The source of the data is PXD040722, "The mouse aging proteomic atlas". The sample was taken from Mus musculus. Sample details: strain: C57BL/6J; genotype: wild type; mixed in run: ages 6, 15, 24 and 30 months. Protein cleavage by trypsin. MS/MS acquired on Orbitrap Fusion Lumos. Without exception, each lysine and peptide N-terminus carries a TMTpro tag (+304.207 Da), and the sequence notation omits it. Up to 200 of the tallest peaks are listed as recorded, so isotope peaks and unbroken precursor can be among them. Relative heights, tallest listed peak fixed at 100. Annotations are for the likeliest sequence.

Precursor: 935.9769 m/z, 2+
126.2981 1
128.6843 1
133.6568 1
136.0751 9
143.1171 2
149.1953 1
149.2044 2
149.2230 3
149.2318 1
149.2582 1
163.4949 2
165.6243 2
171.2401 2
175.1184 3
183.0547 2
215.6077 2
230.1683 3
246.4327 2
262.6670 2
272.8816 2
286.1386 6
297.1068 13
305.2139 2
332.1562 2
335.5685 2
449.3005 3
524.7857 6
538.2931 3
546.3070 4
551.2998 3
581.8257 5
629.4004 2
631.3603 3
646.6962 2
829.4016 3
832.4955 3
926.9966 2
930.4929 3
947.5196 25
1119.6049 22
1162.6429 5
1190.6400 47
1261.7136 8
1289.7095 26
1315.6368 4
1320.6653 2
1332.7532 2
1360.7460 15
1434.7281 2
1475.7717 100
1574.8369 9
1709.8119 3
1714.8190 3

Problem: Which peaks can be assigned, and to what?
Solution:
1475.7717 b_13
1190.6400 b_10
1289.7095 b_11
947.5196 b_7
1119.6049 b_9
1360.7460 b_12
297.1068 y_2
1574.8369 b_14
136.0751 Y immonium
1261.7136 a_11
524.7857 b_8++
286.1386 internal-VAD
1162.6429 a_10
930.4929 b_7-NH3
832.4955 b_6
551.2998 b_9-H2O++
1332.7532 a_12
305.2139 whole tag

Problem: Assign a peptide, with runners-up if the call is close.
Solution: RGTGGVDTAAVADVYD [secure]

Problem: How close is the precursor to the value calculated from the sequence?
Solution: The m/z calculates to 935.9769, so the error is 0.0 ppm.

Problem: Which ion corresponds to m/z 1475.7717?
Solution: The annotation at m/z 1475.7717 is b_13, which stands for the first 13 residues (RGTGGVDTAAVAD), charge 1+.